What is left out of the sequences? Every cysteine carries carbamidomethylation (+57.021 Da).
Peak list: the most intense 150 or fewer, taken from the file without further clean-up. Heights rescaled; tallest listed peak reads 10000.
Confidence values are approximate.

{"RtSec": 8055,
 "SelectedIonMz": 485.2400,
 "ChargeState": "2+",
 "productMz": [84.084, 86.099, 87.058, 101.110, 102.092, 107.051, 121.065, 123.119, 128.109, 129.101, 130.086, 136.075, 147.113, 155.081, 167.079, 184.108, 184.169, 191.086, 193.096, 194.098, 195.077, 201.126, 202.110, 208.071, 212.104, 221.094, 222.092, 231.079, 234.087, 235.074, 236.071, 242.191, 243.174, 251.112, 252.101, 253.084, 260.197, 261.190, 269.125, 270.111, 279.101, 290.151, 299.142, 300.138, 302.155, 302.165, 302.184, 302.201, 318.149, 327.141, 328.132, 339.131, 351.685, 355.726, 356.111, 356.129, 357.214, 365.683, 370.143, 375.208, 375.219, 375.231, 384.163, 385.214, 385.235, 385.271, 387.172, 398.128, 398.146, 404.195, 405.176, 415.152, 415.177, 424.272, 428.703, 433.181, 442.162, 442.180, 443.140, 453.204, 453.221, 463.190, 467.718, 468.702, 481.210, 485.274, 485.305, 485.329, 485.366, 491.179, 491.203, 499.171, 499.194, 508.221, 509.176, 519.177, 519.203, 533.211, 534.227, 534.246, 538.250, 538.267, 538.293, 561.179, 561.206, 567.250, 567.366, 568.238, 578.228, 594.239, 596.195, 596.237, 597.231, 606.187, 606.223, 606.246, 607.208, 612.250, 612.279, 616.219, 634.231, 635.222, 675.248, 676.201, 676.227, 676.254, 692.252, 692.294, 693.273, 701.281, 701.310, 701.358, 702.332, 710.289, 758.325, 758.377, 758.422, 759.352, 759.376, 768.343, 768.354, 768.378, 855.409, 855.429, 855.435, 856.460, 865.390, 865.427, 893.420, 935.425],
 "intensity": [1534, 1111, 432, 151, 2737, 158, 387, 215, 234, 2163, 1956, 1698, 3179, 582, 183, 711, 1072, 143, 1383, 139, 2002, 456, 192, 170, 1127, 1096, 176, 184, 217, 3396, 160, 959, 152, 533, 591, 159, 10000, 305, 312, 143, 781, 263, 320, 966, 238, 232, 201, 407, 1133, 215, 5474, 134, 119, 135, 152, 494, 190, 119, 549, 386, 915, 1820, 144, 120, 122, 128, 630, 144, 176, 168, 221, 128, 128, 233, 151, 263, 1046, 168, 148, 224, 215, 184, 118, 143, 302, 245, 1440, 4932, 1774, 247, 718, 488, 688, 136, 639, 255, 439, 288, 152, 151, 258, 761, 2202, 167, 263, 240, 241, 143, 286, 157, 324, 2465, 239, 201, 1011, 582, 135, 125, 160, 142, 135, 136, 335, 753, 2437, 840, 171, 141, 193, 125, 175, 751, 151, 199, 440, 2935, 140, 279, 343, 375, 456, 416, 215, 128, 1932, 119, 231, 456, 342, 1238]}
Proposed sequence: NPGYYDIK
Probability: 99%
Monoisotopic mass: 968.4603 Da | Explained intensity: 44% | Precursor neutral mass: 968.465 Da
Assigned peaks: {"84.084": "imm. K-17", "86.099": "imm. L/I", "87.058": "a1", "101.110": "imm. K", "129.101": "y1-18", "130.086": "y1-17", "136.075": "imm. Y", "147.113": "y1", "184.108": "a2", "195.077": "b2-17", "212.104": "b2", "242.191": "y2-18", "243.174": "y2-17", "251.112": "b3-18", "252.101": "b3-17", "260.197": "y2", "269.125": "b3", "318.149": "int(PGY)", "357.214": "y3-18", "375.219": "y3", "384.163": "int(GYY)", "415.152": "b4-17", "442.162": "int(YYD)", "481.210": "int(PGYY)", "499.194": "int(GYYD)", "538.293": "y4", "578.228": "b5-17", "596.237": "int(PGYYD)", "597.231": "int(PGYYD) isotope", "692.252": "b6-18", "693.273": "b6-17", "701.358": "y5", "710.289": "b6", "758.377": "y6", "759.376": "y6 isotope", "855.435": "y7"}

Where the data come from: The sample analysed here came from Xenopus laevis. The digestion used trypsin.